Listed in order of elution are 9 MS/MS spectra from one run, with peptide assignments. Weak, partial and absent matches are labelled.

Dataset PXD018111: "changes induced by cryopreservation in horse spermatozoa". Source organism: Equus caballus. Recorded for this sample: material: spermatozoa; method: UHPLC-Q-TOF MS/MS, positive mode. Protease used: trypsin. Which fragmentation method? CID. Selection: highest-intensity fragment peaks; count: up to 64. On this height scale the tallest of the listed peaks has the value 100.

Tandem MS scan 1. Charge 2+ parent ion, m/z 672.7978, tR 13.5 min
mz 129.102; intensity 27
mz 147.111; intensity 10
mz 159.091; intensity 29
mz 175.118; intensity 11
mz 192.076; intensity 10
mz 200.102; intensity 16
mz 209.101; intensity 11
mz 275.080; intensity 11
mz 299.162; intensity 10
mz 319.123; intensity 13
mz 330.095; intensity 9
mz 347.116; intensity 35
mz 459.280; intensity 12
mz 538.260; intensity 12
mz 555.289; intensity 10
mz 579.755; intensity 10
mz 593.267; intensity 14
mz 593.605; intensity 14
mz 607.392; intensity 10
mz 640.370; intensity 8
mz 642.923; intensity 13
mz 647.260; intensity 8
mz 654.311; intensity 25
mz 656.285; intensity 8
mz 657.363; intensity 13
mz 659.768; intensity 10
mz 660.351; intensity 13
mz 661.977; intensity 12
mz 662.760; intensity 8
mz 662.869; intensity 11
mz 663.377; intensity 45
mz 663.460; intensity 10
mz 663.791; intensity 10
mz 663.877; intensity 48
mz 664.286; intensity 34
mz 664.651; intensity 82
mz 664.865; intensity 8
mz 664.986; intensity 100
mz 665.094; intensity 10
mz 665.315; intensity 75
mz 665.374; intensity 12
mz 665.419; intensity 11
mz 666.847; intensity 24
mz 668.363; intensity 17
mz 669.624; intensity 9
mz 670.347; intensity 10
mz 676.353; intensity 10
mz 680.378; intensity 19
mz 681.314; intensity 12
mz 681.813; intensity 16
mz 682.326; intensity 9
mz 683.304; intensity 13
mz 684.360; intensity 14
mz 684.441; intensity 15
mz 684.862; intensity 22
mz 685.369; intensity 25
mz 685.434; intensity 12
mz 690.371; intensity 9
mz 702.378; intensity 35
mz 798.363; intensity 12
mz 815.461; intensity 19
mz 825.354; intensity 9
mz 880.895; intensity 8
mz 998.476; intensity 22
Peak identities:
y1 +K	147.111
y7	798.363
y9 +SL	998.476
y10^2+ +C(cam)	579.755
b2 +WC(cam)	347.116
y1-H2O	129.102
a2	319.123
precursor-H2O^2+	663.791
precursor-NH3^2+	664.286
immonium W	159.091
Putative peptide: WC(cam)SLTENYSGK (90%)
Modified residues: carbamidomethylation on C2
Calculated mass: 1343.5816 Da
Mass error: -0.4 ppm
Matched intensity: 17%
Precursor neutral mass: 1343.581 Da

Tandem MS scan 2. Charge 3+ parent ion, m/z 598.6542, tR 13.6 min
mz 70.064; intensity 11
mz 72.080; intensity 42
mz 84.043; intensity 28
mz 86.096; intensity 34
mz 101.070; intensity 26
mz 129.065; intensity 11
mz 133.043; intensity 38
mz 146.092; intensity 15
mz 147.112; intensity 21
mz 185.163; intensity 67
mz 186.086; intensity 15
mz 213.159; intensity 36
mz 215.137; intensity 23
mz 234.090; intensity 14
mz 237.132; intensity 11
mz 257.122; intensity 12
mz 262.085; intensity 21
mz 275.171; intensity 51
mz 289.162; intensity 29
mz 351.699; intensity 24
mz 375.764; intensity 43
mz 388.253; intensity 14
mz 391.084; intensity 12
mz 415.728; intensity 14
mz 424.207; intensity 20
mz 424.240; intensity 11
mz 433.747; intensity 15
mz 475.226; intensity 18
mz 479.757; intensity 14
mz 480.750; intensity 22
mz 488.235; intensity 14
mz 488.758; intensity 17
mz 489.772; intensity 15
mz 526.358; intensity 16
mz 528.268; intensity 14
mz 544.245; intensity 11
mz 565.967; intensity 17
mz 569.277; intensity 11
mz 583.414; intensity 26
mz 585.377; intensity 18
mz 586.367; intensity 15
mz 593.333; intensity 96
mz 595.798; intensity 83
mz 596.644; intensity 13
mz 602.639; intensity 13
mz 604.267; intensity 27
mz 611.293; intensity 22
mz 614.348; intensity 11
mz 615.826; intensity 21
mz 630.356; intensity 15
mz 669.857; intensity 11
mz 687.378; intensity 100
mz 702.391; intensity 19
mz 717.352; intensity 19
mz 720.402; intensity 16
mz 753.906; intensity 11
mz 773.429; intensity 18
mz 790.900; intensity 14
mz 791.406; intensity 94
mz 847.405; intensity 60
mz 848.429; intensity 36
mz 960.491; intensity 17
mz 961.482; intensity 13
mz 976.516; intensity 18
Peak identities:
y2 +NR	289.162
y4 +AD	475.226
y5 +E	604.267
y6 +L	717.352
y12^2+	669.857
y15^2+ +GDA	791.406
b2 +VL	213.159
b10^2+	489.772
b14-NH3^2+	687.378
a2	185.163
immonium V	72.080
immonium E-H2O	84.043
immonium L/I	86.096
Putative peptide: VLGDAGHKVTVLEADNR (90%)
Modified residues: none
Calculated mass: 1792.9432 Da
Mass error: -1.3 ppm
Matched intensity: 32%
From protein: L-amino-acid oxidase (IL4I1, A0A5F5PJ15)
Precursor neutral mass: 1792.941 Da

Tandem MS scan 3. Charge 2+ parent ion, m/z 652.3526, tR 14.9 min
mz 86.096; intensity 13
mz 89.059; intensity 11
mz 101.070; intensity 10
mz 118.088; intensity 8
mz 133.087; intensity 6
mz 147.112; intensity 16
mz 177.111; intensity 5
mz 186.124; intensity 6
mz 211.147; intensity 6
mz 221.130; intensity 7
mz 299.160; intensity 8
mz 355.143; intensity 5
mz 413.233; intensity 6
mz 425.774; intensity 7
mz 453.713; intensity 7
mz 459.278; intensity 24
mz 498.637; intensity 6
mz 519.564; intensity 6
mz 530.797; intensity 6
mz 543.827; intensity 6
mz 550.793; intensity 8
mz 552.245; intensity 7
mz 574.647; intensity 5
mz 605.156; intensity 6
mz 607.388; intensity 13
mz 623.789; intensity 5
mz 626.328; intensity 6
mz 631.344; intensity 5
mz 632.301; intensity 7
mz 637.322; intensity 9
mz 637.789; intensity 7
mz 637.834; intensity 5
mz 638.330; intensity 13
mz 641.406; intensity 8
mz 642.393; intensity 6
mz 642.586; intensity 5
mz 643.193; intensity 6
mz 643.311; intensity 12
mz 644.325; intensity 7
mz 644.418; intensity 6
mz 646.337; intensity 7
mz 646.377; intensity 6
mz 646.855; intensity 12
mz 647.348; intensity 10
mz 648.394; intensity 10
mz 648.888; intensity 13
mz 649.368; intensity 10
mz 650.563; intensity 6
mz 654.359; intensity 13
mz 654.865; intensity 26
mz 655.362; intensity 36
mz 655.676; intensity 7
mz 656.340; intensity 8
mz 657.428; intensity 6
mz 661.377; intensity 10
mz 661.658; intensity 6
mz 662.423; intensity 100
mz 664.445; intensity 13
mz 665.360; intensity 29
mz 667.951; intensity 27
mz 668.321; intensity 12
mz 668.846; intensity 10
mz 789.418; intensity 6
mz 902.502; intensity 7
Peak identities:
y1 +K	147.112
y5	661.377
y6 +Q	789.418
y7 +L	902.502
y9-NH3^2+	550.793
immonium L/I	86.096
immonium Q	101.070
Putative peptide: VSSQLQQTWVK (90%)
Modified residues: none
Calculated mass: 1302.6932 Da
Mass error: -2.0 ppm
Matched intensity: 10%
Precursor neutral mass: 1302.691 Da

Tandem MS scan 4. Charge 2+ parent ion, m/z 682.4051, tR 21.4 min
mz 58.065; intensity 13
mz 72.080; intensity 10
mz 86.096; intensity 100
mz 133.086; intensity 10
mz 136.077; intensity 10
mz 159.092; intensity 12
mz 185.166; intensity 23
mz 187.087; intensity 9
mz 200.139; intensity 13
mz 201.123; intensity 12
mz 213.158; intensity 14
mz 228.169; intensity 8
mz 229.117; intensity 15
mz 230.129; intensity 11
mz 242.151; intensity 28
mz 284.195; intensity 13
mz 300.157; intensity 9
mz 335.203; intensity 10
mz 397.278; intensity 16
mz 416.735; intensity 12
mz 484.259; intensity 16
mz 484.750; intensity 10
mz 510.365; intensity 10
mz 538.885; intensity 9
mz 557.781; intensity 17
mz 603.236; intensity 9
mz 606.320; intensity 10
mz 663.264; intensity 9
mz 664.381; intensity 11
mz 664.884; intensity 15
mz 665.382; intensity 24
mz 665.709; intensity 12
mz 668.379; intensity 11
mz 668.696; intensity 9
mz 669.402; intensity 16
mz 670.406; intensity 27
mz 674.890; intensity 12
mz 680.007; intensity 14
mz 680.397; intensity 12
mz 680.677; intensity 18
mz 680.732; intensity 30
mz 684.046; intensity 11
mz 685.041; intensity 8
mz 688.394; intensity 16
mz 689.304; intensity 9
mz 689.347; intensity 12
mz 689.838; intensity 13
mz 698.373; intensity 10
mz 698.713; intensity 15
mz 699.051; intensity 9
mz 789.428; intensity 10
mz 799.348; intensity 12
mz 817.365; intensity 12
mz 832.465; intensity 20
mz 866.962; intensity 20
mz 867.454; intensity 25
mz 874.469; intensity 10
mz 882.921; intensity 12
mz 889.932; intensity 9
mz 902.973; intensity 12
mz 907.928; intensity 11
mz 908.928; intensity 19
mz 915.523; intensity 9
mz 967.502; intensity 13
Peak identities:
b3 +GLI	284.195
b4 +L	397.278
b5 +L	510.365
immonium V	72.080
immonium L/I	86.096
Putative peptide: GLILLVQSHLDR (90%)
Modified residues: none
Calculated mass: 1362.7983 Da
Mass error: -2.0 ppm
Matched intensity: 16%
From protein: SPATA31-like domain-containing protein (A0A9L0TAZ4)
Precursor neutral mass: 1362.796 Da

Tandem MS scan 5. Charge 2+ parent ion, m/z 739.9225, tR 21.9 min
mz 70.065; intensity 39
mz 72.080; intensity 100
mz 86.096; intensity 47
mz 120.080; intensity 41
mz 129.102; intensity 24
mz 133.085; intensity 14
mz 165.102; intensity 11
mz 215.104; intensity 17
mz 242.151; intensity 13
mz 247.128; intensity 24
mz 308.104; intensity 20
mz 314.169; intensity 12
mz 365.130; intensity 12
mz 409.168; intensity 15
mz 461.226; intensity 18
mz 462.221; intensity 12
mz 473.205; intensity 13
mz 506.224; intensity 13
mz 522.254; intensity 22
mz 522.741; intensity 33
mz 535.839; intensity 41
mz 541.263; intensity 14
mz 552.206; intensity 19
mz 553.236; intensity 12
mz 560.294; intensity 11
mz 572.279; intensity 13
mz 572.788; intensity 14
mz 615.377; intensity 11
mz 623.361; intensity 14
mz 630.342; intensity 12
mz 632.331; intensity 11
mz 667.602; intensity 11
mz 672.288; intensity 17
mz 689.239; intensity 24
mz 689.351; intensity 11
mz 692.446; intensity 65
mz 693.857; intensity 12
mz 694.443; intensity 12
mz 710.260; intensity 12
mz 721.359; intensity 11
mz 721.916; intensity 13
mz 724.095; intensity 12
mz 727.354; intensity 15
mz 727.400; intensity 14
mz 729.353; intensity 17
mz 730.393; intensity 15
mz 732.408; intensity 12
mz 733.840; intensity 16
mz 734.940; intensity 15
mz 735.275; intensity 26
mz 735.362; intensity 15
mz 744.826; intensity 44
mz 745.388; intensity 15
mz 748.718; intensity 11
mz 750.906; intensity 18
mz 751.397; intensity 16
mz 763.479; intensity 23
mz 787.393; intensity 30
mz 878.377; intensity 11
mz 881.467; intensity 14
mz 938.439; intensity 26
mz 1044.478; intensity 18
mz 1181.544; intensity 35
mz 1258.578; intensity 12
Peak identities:
y6	692.446
y7 +A	763.479
y10^2+ +PPL	535.839
b4	409.168
b5 +P	506.224
b8 +PLA	787.393
immonium P	70.065
immonium L/I	86.096
Putative peptide: YSTGPPLAPPPIIR (90%)
Modified residues: none
Calculated mass: 1477.8293 Da
Mass error: +0.8 ppm
Matched intensity: 21%
Precursor neutral mass: 1477.830 Da

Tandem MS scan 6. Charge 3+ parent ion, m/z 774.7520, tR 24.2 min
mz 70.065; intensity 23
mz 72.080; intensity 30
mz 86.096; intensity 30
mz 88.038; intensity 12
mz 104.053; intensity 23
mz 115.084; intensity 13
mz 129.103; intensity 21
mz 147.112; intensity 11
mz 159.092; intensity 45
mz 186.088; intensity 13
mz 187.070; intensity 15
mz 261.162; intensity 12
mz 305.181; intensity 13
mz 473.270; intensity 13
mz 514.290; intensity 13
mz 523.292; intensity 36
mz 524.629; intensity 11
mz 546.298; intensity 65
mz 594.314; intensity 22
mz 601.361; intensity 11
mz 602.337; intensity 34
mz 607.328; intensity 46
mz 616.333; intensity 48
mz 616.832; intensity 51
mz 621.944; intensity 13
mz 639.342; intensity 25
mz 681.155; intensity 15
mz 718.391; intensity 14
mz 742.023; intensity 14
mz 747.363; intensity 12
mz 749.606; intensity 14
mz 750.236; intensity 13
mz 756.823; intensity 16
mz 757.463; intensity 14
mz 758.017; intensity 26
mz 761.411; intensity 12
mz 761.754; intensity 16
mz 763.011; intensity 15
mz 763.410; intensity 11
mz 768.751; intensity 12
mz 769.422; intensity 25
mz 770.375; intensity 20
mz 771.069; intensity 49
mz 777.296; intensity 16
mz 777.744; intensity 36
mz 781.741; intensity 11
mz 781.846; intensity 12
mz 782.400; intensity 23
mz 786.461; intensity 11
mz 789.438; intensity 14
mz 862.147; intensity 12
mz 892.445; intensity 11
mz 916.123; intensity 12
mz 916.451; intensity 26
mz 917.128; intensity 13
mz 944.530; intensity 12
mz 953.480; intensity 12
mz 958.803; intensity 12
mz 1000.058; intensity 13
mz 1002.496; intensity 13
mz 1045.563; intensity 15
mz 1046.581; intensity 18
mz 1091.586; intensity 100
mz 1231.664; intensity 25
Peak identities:
y1 +K	147.112
y3 +AS	305.181
y6 +NWI	718.391
y9 +PYL	1091.586
y9^2+	546.298
y10^2+ +W	639.342
b9	944.530
b10^2+ +T	523.292
b11 +W	1231.664
b11^2+	616.333
y1-H2O	129.103
b10-H2O^2+	514.290
b11-H2O^2+	607.328
precursor-H2O^3+	768.751
immonium P	70.065
immonium V	72.080
immonium L/I	86.096
immonium W	159.092
b11^2+ M+1	616.832
Putative peptide: AKRPGVYTATWPYLNWIASK (90%)
Modified residues: none
Calculated mass: 2321.2321 Da
Mass error: +0.9 ppm
Matched intensity: 45%
From protein: Acrosin (ACR, F6ZRT9)
Precursor neutral mass: 2321.234 Da

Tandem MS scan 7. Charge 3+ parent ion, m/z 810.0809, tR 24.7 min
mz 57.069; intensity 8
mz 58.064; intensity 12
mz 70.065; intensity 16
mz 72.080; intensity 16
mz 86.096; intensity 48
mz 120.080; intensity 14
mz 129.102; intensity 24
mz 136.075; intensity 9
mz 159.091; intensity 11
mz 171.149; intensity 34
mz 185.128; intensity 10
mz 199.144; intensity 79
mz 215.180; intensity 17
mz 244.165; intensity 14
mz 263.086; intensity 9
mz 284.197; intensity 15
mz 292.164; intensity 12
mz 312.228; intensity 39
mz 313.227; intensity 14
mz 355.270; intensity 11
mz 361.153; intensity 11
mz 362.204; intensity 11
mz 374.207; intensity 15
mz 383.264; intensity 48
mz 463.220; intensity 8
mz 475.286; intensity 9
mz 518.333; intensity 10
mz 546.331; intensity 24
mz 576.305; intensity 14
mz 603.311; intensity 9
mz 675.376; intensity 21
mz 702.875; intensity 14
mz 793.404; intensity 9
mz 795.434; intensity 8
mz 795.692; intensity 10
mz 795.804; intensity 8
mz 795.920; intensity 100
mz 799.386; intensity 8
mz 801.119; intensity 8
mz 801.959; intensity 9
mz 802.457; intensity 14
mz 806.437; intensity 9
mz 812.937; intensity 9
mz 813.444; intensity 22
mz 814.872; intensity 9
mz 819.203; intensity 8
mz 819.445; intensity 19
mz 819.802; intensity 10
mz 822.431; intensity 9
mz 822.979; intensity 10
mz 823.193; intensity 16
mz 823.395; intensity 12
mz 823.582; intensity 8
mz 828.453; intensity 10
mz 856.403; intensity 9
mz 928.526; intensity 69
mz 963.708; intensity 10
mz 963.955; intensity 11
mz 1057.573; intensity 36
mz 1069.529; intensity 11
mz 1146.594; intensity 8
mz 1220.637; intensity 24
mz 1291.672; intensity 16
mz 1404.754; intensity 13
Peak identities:
y7	856.403
b2 +YK	292.164
b13^2+	822.431
immonium L/I	86.096
immonium F	120.080
immonium Y	136.075
Putative peptide: YKLFQQQQFTFIAALEHC(cam)R (60%)
Precursor neutral mass: 2427.221 Da

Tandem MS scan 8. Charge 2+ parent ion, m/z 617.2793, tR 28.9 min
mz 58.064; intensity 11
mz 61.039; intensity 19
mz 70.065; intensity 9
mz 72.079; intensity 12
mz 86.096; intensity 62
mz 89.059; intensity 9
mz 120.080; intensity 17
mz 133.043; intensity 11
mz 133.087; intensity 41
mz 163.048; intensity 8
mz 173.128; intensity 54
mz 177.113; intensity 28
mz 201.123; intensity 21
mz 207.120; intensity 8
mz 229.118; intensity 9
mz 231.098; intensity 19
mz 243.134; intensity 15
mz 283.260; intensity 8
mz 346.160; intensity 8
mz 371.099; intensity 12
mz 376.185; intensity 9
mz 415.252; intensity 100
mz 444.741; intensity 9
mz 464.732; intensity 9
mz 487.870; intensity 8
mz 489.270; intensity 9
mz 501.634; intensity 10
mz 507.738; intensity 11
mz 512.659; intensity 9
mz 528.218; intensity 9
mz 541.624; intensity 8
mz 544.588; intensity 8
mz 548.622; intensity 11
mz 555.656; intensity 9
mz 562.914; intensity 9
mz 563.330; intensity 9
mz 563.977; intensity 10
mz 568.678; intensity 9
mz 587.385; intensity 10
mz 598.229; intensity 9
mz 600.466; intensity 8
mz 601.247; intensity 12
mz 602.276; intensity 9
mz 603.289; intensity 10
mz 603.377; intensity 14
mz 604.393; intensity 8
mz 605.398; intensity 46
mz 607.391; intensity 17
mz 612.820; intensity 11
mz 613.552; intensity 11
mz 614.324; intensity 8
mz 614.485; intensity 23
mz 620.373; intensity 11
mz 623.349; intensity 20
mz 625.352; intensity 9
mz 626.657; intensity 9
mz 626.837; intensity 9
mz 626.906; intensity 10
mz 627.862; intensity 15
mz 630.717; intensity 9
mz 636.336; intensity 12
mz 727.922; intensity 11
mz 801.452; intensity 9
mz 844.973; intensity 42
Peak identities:
y5	598.229
b2 +LD	229.118
b3 +F	376.185
b4 +L	489.270
b5 +F	636.336
a2	201.123
immonium L/I	86.096
immonium F	120.080
immonium C(cam)	133.043
Putative peptide: LDFLFFGQC(cam)S (90%)
Modified residues: carbamidomethylation on C9
Calculated mass: 1232.5536 Da
Mass error: -7.7 ppm
Matched intensity: 16%
From protein: Kazal-like domain-containing protein (LOC106781590, A0A3Q2I1A3)
Precursor neutral mass: 1232.544 Da

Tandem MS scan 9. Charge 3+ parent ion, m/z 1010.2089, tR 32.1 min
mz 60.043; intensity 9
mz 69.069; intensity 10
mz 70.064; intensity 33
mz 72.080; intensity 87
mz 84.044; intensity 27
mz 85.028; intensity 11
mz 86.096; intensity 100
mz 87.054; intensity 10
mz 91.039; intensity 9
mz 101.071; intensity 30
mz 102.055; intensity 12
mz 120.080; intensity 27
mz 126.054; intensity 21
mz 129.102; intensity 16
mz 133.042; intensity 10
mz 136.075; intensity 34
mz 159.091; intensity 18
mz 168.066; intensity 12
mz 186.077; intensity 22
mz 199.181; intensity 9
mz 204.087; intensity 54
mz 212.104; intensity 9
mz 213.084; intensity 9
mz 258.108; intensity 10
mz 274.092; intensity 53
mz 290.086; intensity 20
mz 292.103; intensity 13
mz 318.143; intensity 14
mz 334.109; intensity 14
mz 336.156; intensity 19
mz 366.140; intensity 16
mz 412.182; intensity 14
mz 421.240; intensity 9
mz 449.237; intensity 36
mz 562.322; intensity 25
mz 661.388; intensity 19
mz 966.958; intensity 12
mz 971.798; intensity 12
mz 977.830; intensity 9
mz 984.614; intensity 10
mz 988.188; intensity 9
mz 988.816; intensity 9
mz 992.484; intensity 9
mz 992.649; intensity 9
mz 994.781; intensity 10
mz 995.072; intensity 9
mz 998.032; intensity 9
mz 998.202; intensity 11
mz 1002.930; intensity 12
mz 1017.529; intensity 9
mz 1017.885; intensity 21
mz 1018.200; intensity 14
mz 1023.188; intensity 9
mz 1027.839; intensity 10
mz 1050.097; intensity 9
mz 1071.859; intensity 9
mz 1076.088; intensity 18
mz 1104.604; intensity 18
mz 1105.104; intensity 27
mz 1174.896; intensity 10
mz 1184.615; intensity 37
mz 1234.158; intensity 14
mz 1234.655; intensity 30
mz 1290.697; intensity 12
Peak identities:
y20^2+	1076.088
y21^2+ +G	1104.604
y22^2+ +C(cam)	1184.615
y23^2+ +V	1234.158
y24^2+ +L	1290.697
b3 +STF	336.156
b4 +I	449.237
b5 +L	562.322
b6 +V	661.388
y1-H2O	129.102
b3-H2O	318.143
a1	60.043
a4	421.240
PN internal	212.104
immonium P	70.064
immonium V	72.080
immonium E-H2O	84.044
immonium L/I	86.096
immonium N	87.054
immonium Q	101.071
immonium E	102.055
immonium F	120.080
immonium C(cam)	133.042
immonium Y	136.075
y21^2+ M+1	1105.104
y23^2+ M+1	1234.655
Putative peptide: STFILVC(cam)GPLALIQTAAHPNLETLGYTK (60%)
Precursor neutral mass: 3027.605 Da